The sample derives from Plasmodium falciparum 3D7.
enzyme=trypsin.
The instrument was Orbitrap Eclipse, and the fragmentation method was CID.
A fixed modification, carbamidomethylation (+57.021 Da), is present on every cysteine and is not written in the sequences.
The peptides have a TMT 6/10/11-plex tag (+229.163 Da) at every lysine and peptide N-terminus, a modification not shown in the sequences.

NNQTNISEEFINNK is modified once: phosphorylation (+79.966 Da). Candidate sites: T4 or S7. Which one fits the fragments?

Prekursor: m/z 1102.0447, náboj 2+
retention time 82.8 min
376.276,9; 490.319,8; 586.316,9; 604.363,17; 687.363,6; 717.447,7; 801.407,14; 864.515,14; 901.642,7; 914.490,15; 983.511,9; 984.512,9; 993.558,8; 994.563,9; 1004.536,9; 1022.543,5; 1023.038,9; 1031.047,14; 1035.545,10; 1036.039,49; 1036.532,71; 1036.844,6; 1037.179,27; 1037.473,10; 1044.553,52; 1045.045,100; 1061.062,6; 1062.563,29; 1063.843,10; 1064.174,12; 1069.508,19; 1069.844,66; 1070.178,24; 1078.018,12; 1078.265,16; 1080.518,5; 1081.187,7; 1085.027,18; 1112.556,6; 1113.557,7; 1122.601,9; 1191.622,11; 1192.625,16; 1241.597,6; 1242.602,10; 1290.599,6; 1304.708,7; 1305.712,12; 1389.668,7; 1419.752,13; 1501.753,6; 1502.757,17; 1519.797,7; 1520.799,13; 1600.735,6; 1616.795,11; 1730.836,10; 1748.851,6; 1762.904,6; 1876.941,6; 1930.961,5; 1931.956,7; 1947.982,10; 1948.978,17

Ion evidence (b4 at 687.363, b5 at 801.407 and b6 at 914.490) fits S7, not T4. Result: site S7, NNQTNIS(ph)EEFINNK.

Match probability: 99%
Peak annotations:
376.276	y1
490.319	y2
604.363	y3
717.447	y4
864.515	y5
993.558	y6
1122.601	y7
586.316	b3
687.363	b4
801.407	b5
914.490	b6
1191.622	y8-H3PO4
1304.708	y9-H3PO4
1519.797	y11-H3PO4
1600.735	y11-NH3
983.511	b7-H3PO4
1112.556	b8-H3PO4
1241.597	b9-H3PO4
1501.753	b11-H3PO4
984.512	b7-H3PO4 13C
994.563	y6 13C
1113.557	b8-H3PO4 13C
1192.625	y8-H3PO4 13C